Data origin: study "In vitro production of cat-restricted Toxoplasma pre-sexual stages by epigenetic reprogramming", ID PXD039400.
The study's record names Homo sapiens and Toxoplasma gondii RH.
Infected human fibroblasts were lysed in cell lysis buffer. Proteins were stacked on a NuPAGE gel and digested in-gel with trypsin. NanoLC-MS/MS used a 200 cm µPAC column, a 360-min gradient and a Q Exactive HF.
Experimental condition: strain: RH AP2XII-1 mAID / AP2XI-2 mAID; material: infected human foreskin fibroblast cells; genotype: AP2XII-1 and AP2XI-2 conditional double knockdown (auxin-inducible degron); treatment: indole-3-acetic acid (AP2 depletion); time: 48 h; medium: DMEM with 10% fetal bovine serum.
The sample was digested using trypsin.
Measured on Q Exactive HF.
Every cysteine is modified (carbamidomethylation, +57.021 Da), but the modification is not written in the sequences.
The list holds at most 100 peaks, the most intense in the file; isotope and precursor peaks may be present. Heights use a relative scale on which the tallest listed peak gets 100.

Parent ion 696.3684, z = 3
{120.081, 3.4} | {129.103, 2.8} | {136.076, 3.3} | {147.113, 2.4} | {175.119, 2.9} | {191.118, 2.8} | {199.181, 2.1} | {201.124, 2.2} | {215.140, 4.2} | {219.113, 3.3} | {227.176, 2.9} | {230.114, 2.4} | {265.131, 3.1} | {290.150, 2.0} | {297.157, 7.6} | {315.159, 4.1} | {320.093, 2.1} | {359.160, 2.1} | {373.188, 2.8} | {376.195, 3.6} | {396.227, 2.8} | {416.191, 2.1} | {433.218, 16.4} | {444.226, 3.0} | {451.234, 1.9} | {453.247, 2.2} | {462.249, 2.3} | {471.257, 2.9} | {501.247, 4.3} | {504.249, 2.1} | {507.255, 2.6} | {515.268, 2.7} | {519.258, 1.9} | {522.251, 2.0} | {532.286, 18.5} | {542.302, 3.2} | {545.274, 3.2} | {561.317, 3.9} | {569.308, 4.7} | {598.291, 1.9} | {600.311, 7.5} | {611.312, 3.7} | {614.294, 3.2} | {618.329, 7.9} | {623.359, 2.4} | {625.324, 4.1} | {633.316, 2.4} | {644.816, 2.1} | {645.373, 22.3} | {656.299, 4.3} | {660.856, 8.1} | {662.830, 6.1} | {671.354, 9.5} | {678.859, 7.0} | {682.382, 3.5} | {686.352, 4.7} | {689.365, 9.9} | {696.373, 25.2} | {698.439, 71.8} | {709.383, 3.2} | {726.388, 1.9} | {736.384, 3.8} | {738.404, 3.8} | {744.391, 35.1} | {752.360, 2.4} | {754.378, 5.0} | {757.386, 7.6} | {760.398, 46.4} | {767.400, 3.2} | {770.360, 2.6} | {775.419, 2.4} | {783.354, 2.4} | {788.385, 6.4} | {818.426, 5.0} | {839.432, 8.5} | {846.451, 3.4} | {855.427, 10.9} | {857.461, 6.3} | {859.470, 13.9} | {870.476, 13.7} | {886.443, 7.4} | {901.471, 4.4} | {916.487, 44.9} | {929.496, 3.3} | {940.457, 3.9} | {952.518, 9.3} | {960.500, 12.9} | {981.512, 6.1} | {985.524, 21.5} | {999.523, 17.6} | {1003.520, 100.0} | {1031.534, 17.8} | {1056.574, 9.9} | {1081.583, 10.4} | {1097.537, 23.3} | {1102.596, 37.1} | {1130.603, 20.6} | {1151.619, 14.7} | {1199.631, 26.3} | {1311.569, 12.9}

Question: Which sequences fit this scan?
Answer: AFATAGVAPAQVSGVDIVGGGSR
Probability correct: 0.99
Also possible: none close

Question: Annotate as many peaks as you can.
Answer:
1003.520	y11
760.398	y8
916.487	y10
1102.596	y12
696.373	prec^3+
645.373	y7
985.524	b11
532.286	y6
999.523	y22-H2O^2+
433.218	y5
859.470	y9
689.365	b8
671.354	b8-H2O
618.329	b7
297.157	internal PAQ
600.311	b7-H2O
857.461	b10
501.247	b6-H2O
376.195	y4
120.081	imm F
219.113	b2
444.226	b5-H2O
175.119	y1
373.188	b4-H2O
396.227	internal PAQV
191.118	a2
359.160	internal SGVD
416.191	y5-NH3
290.150	b3
519.258	b6
726.388	y16-H2O^2+
Apparently also in the isolation window: TQDSLQNVTVELSTHGDLK [z=3] - y1 147.113, b2 230.114, y5 569.308, y7 757.386, y8 870.476, y11 1199.631